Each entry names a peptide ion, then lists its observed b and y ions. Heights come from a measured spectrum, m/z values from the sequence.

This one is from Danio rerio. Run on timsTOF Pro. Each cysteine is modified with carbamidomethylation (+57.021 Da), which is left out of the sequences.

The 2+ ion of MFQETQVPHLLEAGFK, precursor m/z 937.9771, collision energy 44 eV
279.1162	100	b2
294.1812	89	y2
351.2027	77	y3
407.1747	17	b3
422.2398	89	y4
536.2173	41	b4
551.2824	52	y5
637.2650	69	b5
664.3665	52	y6
765.3236	83	b6
777.4505	64	y7
864.3920	70	b7
914.5094	16	y8
1011.5622	75	y9
1098.5037	31	b9
1110.6306	16	y10
1238.6892	62	y11
1324.6719	28	b11
1339.7368	41	y12
1468.7794	14	y13

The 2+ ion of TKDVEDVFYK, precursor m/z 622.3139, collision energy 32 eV
230.1499	22	b2
310.1761	44	y2
345.1768	67	b3
444.2453	37	b4
457.2445	79	y3
556.3130	35	y4
573.2878	15	b5
671.3399	19	y5
688.3148	36	b6
787.3832	19	b7
800.3825	48	y6
899.4509	100	y7
934.4517	35	b8
1014.4778	55	y8
1097.5150	41	b9
1142.5729	17	y9

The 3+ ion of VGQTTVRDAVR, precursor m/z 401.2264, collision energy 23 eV
308.6799	4	y5++
345.2245	9	y3
408.7379	7	y7++
459.2618	14	y8++
460.2514	12	y4
487.2511	5	b5
514.2802	11	b10++
523.2911	22	y9++
551.8018	100	y10++
616.3525	6	y5
715.4210	4	y6
816.4686	4	y7
917.5163	1	y8
928.4847	2	b9

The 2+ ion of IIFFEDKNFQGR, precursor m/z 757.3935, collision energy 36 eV
232.1404	36	y2
360.1990	72	y3
374.2438	85	b3
507.2674	16	y4
521.3123	18	b4
621.3104	26	y5
749.4053	31	y6
893.4767	30	b7
993.4749	100	y8
1007.5197	43	b8
1140.5432	74	y9
1154.5880	15	b9
1400.6957	26	y11

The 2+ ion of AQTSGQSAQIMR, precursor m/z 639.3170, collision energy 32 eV
200.1030	29	b2
301.1506	22	b3
306.1594	34	y2
388.1827	32	b4
419.2435	38	y3
445.2041	27	b5
547.3021	13	y4
573.2627	24	b6
618.3392	71	y5
660.2947	25	b7
705.3712	53	y6
731.3318	9	b8
833.4298	60	y7
859.3904	33	b9
890.4512	100	y8
972.4745	16	b10
977.4833	40	y9
1078.5310	71	y10

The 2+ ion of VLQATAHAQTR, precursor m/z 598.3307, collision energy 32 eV
404.2252	51	y3
412.2554	64	b4
475.2623	34	y4
584.3402	18	b6
612.3212	16	y5
683.3583	100	y6
784.4060	15	y7
855.4431	18	y8
983.5017	18	y9

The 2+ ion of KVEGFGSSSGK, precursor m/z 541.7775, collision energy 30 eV
291.1663	50	y3
357.2133	38	b3
378.1983	21	y4
414.2347	23	b4
465.2303	14	y5
522.2518	100	y6
561.3031	13	b5
618.3246	45	b6
669.3203	24	y7
705.3566	25	b7
726.3417	37	y8
792.3887	12	b8
855.3843	16	y9
936.4421	14	b10
954.4527	38	y10

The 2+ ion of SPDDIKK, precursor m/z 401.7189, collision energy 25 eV
275.2078	15	y2
300.1190	38	b3
388.2918	54	y3
415.1460	43	b4
503.3188	41	y4
528.2300	11	b5
618.3457	100	y5
656.3250	18	b6
715.3985	20	y6

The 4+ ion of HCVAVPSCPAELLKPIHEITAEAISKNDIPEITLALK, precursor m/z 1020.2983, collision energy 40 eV
298.0968	36	b2
397.1653	24	b3
468.2024	13	b4
567.2708	47	b5
604.7630	16	b11++
658.4498	5	y6
664.3235	5	b6
677.9006	24	y12++
721.4167	12	y13++
884.5452	19	y8
911.3862	14	b8
997.6292	9	y9
1020.5830	100	y19++
1226.6991	5	y11
1258.7021	19	y23++

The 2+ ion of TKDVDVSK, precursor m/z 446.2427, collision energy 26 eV
234.1448	20	y2
333.2133	75	y3
345.1768	34	b3
444.2453	9	b4
448.2402	23	y4
547.3086	41	y5
559.2722	56	b5
658.3406	6	b6
662.3356	100	y6
790.4305	13	y7

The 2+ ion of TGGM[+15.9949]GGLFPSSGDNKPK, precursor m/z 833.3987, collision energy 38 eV
244.1656	27	y2
363.1333	25	b4
420.1548	17	b5
477.1762	12	b6
486.3035	38	y4
590.2603	27	b7
601.3304	40	y5
658.3519	79	y6
737.3287	38	b8
745.3839	46	y7
832.4159	26	y8
834.3815	100	b9
929.4687	69	y9
1065.4669	60	b12
1076.5371	53	y10
1189.6212	10	y11
1246.6426	9	y12
1303.6641	11	y13

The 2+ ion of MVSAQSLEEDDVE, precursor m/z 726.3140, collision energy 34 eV
231.1162	68	b2
247.1288	81	y2
318.1482	46	b3
362.1558	61	y3
389.1853	39	b4
517.2439	56	b5
604.2759	70	b6
606.2253	40	y5
717.3600	77	b7
735.2679	58	y6
846.4026	100	b8
975.4452	35	b9
1063.4426	32	y9
1205.4990	39	b11

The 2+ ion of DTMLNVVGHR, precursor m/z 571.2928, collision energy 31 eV
312.1779	40	y2
348.1224	64	b3
369.1993	84	y3
461.2065	55	b4
468.2677	52	y4
567.3362	36	y5
575.2494	29	b5
674.3178	60	b6
681.3791	100	y6
794.4631	22	y7
925.5037	26	y8